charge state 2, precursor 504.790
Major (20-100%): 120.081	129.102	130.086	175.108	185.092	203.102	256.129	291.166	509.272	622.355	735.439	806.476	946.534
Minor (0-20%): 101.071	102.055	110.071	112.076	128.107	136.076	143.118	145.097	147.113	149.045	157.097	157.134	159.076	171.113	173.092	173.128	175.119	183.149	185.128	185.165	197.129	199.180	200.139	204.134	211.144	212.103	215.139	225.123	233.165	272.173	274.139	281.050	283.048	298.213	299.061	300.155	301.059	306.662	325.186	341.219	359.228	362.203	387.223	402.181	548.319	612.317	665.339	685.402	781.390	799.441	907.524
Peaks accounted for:
* 120.081 = imm. F
* 129.102 = y(1)-H2O
* 130.086 = y(1)-NH3
* 145.097 = internal TA-CO
* 147.113 = y(1)
* 157.134 = internal AL-CO
* 159.076 = internal AS
* 173.092 = internal TA
* 175.108 = a(2)
* 185.092 = b(2)-H2O
* 185.128 = internal AL
* 203.102 = b(2)
* 204.134 = y(2)
* 256.129 = b(3)-H2O
* 274.139 = b(3)
* 291.166 = y(3)
* 298.213 = internal ALI
* 359.228 = a(4)
* 362.203 = y(4)
* 387.223 = b(4)
* 509.272 = y(5)
* 622.355 = y(6)
* 735.439 = y(7)
* 806.476 = y(8)
* 907.524 = y(9)
First choice: TTALIFASGK 99%
Modified residues: none | Matched intensity: 70% | Bonds covered: 9 of 9 | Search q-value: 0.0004 | Observed mass: 1007.565 Da | Stretches of unproven order: none

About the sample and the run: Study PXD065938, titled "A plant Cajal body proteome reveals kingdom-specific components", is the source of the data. Taxon: Nicotiana benthamiana. Proteins were digested with trypsin. Multiply charged fragments may be listed at their singly charged m/z, since the data were charge-deconvoluted.